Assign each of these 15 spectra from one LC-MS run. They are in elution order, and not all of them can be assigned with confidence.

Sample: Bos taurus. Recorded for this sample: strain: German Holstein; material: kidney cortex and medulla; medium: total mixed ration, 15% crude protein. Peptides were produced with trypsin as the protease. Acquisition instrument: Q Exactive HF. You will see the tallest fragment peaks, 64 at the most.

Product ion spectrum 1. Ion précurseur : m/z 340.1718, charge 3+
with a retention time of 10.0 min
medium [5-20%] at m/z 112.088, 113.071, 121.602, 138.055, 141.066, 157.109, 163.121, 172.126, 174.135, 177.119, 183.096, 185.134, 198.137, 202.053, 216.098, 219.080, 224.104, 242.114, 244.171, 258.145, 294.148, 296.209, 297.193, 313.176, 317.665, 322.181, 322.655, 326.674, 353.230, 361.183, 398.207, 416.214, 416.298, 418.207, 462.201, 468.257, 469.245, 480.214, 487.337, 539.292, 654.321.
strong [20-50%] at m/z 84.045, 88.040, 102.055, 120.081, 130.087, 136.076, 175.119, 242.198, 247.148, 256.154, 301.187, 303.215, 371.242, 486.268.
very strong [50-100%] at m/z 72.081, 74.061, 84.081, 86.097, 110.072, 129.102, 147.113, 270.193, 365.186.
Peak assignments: [(147.113, "y1 +K"), (74.061, "y1(2+)"), (294.148, "y2 +M(ox)"), (365.186, "y3 +A"), (183.096, "y3(2+)"), (480.214, "y4 +D"), (270.193, "b2 +RL"), (371.242, "b3 +T"), (468.257, "b4 +D(-h2o)"), (539.292, "b5 +A"), (654.321, "b6 +D"), (129.102, "y1-H2O"), (130.087, "y1-NH3"), (301.187, "y3-CH4SO"), (416.214, "y4-CH4SO"), (462.201, "y4-H2O"), (353.230, "b3-H2O"), (177.119, "b3-H2O(2+)"), (242.198, "a2"), (84.081, "imm(K-NH3)"), (86.097, "imm(L/I)"), (88.040, "imm(D)"), (112.088, "imm(R-NH3)")]
Peptide: RLTD(-h2o)ADAM(ox)K - weak / RLT(-h2o)DADAM(ox)K - very weak / RLTDAD(-h2o)AM(ox)K - very weak
Positional isomers that this scan does not fully resolve.
Observed mass: 1017.494 Da

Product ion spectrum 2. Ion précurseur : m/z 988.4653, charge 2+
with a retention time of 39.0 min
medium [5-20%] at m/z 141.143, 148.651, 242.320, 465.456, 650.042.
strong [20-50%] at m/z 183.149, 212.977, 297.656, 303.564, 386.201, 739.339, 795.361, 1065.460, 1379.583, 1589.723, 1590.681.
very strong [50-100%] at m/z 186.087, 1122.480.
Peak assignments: [(739.339, "y6"), (1065.460, "y9 +PND"), (1122.480, "y10 +G"), (1379.583, "y12 +EQ"), (1589.723, "y14 +PI"), (795.361, "y14(2+)"), (186.087, "b2 +GQ"), (386.201, "b4 +IS")]
Peptide: GQISPIEQGPNDNTYEGR as its M+1 isotope - strong
Calculated monoisotopic mass: 1973.9079 Da | Observed mass: 1974.916 Da (M+1 peak)

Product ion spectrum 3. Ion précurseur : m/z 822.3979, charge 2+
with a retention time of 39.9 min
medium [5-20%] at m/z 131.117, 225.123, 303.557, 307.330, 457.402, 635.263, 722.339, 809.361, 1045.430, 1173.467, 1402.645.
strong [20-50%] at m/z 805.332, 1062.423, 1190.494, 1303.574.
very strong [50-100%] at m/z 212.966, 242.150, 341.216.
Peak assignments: [(805.332, "y7"), (1062.423, "y9 +QQ(deam)"), (1190.494, "y10 +Q"), (1303.574, "y11 +L"), (1402.645, "y12 +V"), (242.150, "b2 +IQ"), (341.216, "b3 +V"), (1173.467, "y10-NH3"), (225.123, "b2-NH3")]
Peptide: IQVLQQQ(deam)ADDAEER - weak / IQVLQQ(deam)QADDAEER - weak
Positional isomers that this scan does not fully resolve.
Observed mass: 1642.781 Da

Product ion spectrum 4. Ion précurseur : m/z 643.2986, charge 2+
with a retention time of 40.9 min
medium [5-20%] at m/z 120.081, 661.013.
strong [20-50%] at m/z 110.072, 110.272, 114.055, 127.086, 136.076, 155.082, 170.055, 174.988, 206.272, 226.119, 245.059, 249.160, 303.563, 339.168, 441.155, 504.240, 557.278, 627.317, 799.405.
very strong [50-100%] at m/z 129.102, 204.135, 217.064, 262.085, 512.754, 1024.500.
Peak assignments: [(204.135, "y2 +GK"), (627.317, "y5 +FFQ(deam)"), (799.405, "y7 +TA"), (1024.500, "y9 +PQ"), (512.754, "y9(2+)"), (262.085, "b2 +M(ox)N"), (129.102, "y1-H2O"), (504.240, "y9-NH3(2+)"), (245.059, "b2-NH3"), (226.119, "PQ internal"), (120.081, "imm(F)")]
Peptide: M(ox)NPQTAFFQ(deam)GK - moderate
Observed mass: 1284.583 Da

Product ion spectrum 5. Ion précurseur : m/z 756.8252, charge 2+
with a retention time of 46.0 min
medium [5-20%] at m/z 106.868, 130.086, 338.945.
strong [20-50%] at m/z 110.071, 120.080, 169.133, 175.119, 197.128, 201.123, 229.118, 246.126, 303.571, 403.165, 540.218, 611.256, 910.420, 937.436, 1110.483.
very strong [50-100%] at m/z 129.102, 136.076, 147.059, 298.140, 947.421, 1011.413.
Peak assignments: [(175.119, "y1 +R"), (540.218, "y3 +W(diox)M(ox)"), (611.256, "y4 +A"), (1011.413, "y8"), (1110.483, "y9 +V"), (229.118, "b2 +VE"), (403.165, "b3 +C(pam)"), (947.421, "y8-CH4SO"), (201.123, "a2")]
Peptide: VEC(pam)VGDDIAW(diox)M(ox)R - strong
Calculated monoisotopic mass: 1511.6385 Da | Precursor error: -1.7 ppm | Observed mass: 1511.636 Da

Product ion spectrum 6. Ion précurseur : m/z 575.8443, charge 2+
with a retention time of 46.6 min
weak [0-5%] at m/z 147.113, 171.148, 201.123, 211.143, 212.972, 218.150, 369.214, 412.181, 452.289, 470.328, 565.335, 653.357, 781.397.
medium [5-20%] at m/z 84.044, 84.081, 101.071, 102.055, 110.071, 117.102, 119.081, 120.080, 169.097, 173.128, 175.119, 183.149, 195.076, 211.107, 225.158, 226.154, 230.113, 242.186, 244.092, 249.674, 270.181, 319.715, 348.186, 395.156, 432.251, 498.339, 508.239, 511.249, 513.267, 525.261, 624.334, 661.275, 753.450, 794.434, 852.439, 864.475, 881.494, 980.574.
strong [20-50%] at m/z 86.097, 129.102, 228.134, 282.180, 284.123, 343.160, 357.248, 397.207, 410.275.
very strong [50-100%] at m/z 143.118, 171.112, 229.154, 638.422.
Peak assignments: [(229.154, "y2 +PL"), (357.248, "y3 +K"), (470.328, "y4 +L"), (638.422, "y6 +PA"), (319.715, "y6(2+)"), (753.450, "y7 +D"), (980.574, "y9 +VQ"), (171.112, "b2 +AV"), (270.181, "b3 +V"), (513.267, "b5 +QD"), (794.434, "b8 +PAL"), (211.143, "y2-H2O"), (864.475, "y8-NH3"), (432.251, "y8-H2O(2+)"), (143.118, "a2"), (242.186, "a3"), (169.097, "PA internal"), (226.154, "KP internal"), (228.134, "VQ internal"), (244.092, "QD internal"), (282.180, "PAL internal"), (284.123, "DPA internal"), (343.160, "VQD internal"), (397.207, "DPAL internal"), (410.275, "PALK internal"), (412.181, "QDPA internal"), (84.044, "imm(Q-NH3)"), (84.081, "imm(K-NH3)"), (86.097, "imm(L/I)"), (101.071, "imm(Q)")]
Peptide: AVVQDPALKPL - very strong
Calculated monoisotopic mass: 1149.6758 Da | Precursor error: -1.5 ppm | Observed mass: 1149.674 Da | Termini: one end was not made by the enzyme

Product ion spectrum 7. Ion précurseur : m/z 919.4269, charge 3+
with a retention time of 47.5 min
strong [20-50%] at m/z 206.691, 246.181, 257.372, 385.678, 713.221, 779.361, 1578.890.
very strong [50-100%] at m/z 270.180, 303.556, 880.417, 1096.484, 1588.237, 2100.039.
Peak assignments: [(246.181, "y2 +VK"), (880.417, "y8"), (1096.484, "y10 +SE"), (270.180, "b3 +GLV")]
Peptide: GLVAEDSGGDSKDLSEVSETTESTDVK as its M+1 isotope - weak
Observed mass: 2755.259 Da (M+1 peak)

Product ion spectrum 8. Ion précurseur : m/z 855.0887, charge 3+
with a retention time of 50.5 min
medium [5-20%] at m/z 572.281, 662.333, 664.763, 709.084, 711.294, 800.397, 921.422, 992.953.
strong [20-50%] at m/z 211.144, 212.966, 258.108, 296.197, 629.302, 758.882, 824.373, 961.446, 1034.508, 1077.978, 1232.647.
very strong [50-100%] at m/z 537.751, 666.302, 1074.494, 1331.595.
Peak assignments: [(572.281, "y5"), (629.302, "y6 +G"), (961.446, "y9 +GFQ"), (1074.494, "y10 +P(ox)"), (537.751, "y10(2+)"), (1331.595, "y13 +P(ox)GS"), (666.302, "y13(2+)"), (992.953, "y20(2+)"), (1077.978, "y22(2+) +P(ox)G"), (296.197, "b3 +VVP"), (1232.647, "b13"), (211.144, "PL internal"), (258.108, "GAE internal")]
Peptide: VVPLP(ox)GP(ox)P(ox)GAEGLP(ox)GSP(ox)GFQGPQGDR - very weak
Observed mass: 2562.244 Da

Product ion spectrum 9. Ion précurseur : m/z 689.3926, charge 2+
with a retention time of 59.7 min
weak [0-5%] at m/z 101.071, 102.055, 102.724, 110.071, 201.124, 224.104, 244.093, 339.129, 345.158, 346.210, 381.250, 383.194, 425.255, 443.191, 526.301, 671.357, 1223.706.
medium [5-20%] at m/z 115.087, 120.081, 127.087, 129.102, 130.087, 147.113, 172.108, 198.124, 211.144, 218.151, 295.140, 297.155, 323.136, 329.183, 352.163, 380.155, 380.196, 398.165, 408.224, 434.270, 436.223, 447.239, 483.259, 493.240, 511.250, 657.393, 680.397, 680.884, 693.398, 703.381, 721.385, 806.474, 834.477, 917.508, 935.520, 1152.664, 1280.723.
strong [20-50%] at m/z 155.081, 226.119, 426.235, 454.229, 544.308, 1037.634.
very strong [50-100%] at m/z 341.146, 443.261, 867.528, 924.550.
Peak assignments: [(147.113, "y1 +K"), (218.151, "y2 +A"), (346.210, "y3 +Q"), (443.261, "y4 +P"), (544.308, "y5 +T"), (657.393, "y6 +I"), (867.528, "y8 +PL"), (434.270, "y8(2+)"), (924.550, "y9 +G"), (1037.634, "y10 +L"), (1152.664, "y11 +D"), (1223.706, "y12 +A"), (1280.723, "y13 +G"), (155.081, "b2 +PG"), (226.119, "b3 +A"), (341.146, "b4 +D"), (454.229, "b5 +L"), (511.250, "b6 +G"), (721.385, "b8 +PL"), (834.477, "b9 +I"), (935.520, "b10 +T"), (129.102, "y1-H2O"), (130.087, "y1-NH3"), (201.124, "y2-NH3"), (329.183, "y3-NH3"), (426.235, "y4-NH3"), (526.301, "y5-H2O"), (323.136, "b4-H2O"), (436.223, "b5-H2O"), (493.240, "b6-H2O"), (703.381, "b8-H2O"), (917.508, "b10-H2O"), (127.087, "a2"), (198.124, "a3"), (483.259, "a6"), (693.398, "a8"), (806.474, "a9"), (680.884, "precursor-NH3(2+)"), (211.144, "PL internal"), (244.093, "GAD internal"), (297.155, "PQA internal"), (381.250, "LGPL internal"), (383.194, "DLGP internal"), (101.071, "imm(Q)")]
Peptide: PGADLGPLITPQAK - very strong
Calculated monoisotopic mass: 1376.7664 Da | Precursor error: +3.1 ppm | Observed mass: 1376.771 Da | Termini: one end was not made by the enzyme

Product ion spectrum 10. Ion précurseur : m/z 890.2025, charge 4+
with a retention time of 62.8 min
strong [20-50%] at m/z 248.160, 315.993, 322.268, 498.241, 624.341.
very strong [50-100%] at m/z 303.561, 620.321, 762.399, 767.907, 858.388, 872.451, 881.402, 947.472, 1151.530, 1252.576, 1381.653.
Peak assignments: [(620.321, "y6"), (762.399, "y8 +AA"), (947.472, "y10 +GQ"), (1151.530, "y12 +GM(ox)"), (1252.576, "y13 +T"), (624.341, "b13(2+)"), (872.451, "y9-H2O"), (881.402, "y18-NH3(2+)")]
Peptide: KPSQPASPGLANVTTTVEGNILETGM(ox)GQAASEASVK as its M+1 isotope - weak
Observed mass: 3556.781 Da (M+1 peak)

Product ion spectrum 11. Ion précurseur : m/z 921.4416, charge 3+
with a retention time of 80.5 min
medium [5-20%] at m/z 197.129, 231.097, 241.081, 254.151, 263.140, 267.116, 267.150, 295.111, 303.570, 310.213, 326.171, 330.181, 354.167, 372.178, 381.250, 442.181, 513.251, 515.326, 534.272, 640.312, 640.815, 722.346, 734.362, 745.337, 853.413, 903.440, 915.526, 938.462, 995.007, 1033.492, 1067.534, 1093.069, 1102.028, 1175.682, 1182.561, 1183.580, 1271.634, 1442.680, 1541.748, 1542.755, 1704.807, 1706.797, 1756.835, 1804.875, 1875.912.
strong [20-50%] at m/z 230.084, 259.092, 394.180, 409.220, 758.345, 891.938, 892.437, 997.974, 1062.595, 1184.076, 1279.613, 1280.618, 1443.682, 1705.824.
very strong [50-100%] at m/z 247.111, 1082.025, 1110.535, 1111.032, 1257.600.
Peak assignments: [(409.220, "y3 +FSR"), (758.345, "y6 +SFD"), (1182.561, "y10"), (734.362, "y12(2+) +RE"), (891.938, "y15(2+) +SLD"), (997.974, "y17(2+) +PD"), (1033.492, "y18(2+) +A"), (1082.025, "y19(2+) +P"), (1110.535, "y20(2+) +G"), (1184.076, "y21(2+) +F"), (1257.600, "y22(2+) +F"), (247.111, "b2 +VM(ox)"), (394.180, "b3 +F"), (1102.028, "y20-NH3(2+)"), (330.181, "b3-CH4SO"), (534.272, "b5-CH4SO"), (1756.835, "b16-H2O"), (197.129, "PV internal"), (267.116, "M(ox)F-CO internal"), (295.111, "M(ox)F internal"), (310.213, "PVL internal"), (326.171, "EPV internal"), (442.181, "M(ox)FF internal"), (892.437, "y15(2+) isotope"), (1111.032, "y20(2+) isotope")]
Peptide: VM(ox)FFGPAPDSLDREPVLDSFDFSR as its M+2 isotope - strong
Calculated monoisotopic mass: 2759.2901 Da | Observed mass: 2761.303 Da (M+2 peak)

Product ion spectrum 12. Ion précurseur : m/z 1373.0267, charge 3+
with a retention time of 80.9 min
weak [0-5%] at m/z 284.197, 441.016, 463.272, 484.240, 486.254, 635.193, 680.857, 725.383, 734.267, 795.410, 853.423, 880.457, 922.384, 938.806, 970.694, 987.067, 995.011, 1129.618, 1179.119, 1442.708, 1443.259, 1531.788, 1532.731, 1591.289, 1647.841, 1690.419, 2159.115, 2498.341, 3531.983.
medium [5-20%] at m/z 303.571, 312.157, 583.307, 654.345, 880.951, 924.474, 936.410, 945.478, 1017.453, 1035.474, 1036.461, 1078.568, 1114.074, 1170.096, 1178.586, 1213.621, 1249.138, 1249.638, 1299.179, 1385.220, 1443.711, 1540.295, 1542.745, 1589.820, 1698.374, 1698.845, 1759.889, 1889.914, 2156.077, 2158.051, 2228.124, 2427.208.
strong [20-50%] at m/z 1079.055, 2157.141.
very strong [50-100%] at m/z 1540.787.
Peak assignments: [(1129.618, "y10"), (1589.820, "y14"), (795.410, "y14(2+)"), (1759.889, "y16 +GL"), (880.457, "y16(2+)"), (2156.077, "y20"), (1078.568, "y20(2+)"), (1114.074, "y21(2+) +A"), (1178.586, "y22(2+) +Q(deam)"), (2427.208, "y23 +A"), (1249.638, "y24(2+) +A"), (1299.179, "y25(2+) +V"), (1385.220, "y27(2+) +TA"), (1442.708, "y28(2+) +D"), (1540.787, "y30(2+) +PV"), (1647.841, "y32(2+) +DV"), (1698.374, "y33(2+) +T"), (284.197, "b3 +GLL"), (486.254, "b5 +SD"), (936.410, "b9"), (1035.474, "b10 +V"), (1170.096, "y22-NH3(2+)"), (1531.788, "y30-H2O(2+)"), (1017.453, "b10-H2O"), (312.157, "DVP internal"), (484.240, "PVDTA internal"), (583.307, "PVDTAV internal"), (880.951, "y16(2+) isotope")]
Peptide: GLLSDSM(ox)TDVPVDTAVAAQ(deam)APAVEGLTETEAEELRAELAK as its M+2 isotope - strong
Calculated monoisotopic mass: 4114.0151 Da | Observed mass: 4116.058 Da (M+2 peak)

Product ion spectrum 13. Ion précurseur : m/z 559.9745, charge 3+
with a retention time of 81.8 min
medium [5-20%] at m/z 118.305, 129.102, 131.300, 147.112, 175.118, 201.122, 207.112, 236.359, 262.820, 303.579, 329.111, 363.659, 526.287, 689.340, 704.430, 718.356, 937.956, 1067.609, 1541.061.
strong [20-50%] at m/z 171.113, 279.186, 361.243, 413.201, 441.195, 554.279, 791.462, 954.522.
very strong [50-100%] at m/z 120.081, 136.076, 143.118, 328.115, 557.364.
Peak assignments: [(147.112, "y1 +K"), (361.243, "y3 +TI"), (557.364, "y5 +PV"), (279.186, "y5(2+)"), (704.430, "y6 +F"), (791.462, "y7 +S"), (954.522, "y8 +Y"), (1067.609, "y9 +L"), (171.113, "b2 +GI"), (129.102, "y1-H2O"), (143.118, "a2"), (201.122, "VT internal"), (328.115, "PDD internal"), (441.195, "IPDD internal"), (554.279, "PDDLL internal"), (120.081, "imm(F)"), (136.076, "imm(Y)")]
Peptide: GIPDDLLYSFPVTIK - very strong
Calculated monoisotopic mass: 1676.9025 Da | Precursor error: -0.5 ppm | Observed mass: 1676.902 Da | Termini: one end was not made by the enzyme

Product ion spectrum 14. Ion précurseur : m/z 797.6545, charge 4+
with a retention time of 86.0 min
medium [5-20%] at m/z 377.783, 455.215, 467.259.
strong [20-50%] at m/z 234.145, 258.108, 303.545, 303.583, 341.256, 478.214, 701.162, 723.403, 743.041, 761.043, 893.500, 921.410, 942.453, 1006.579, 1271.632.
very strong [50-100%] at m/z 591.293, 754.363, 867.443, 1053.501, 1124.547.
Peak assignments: [(234.145, "y2 +SK"), (478.214, "y4 +DE"), (591.293, "y5 +L"), (754.363, "y6 +Y"), (867.443, "y7 +L"), (1053.501, "y9 +GE"), (1124.547, "y10 +A"), (1271.632, "y11 +F"), (723.403, "b8"), (893.500, "b10 +LG"), (1006.579, "b11 +L"), (258.108, "QE internal")]
Peptide: LVGVGPEALGLQEFLDGGYFAGELYLDESK as its M+1 isotope - strong
Calculated monoisotopic mass: 3185.5809 Da | Observed mass: 3186.589 Da (M+1 peak)

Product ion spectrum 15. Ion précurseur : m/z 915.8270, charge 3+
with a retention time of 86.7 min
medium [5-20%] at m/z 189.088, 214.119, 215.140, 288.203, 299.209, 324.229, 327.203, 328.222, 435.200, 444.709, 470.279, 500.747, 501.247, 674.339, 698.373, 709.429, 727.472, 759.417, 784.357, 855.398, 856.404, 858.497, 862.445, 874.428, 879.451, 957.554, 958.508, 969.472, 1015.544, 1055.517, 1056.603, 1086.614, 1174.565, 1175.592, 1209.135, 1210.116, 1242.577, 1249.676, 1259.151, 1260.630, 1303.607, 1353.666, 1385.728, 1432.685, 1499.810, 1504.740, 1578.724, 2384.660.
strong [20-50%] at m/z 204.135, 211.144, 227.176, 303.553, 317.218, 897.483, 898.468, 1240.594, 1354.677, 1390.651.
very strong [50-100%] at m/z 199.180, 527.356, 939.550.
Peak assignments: [(204.135, "y2 +GK"), (317.218, "y3 +I"), (527.356, "y5 +PL"), (727.472, "y7 +SI"), (939.550, "y9 +PD"), (470.279, "y9(2+)"), (1086.614, "y10 +F"), (1249.676, "y11 +Y"), (1259.151, "y22(2+)"), (227.176, "b2 +LL"), (328.222, "b3 +T"), (299.209, "y3-H2O"), (698.373, "b7-H2O"), (199.180, "a2"), (324.229, "IPL internal")]
Peptide: LLTSSDVLDFFQKYFPDSIPLIGK as its M+2 isotope - strong
Calculated monoisotopic mass: 2742.4520 Da | Observed mass: 2744.459 Da (M+2 peak)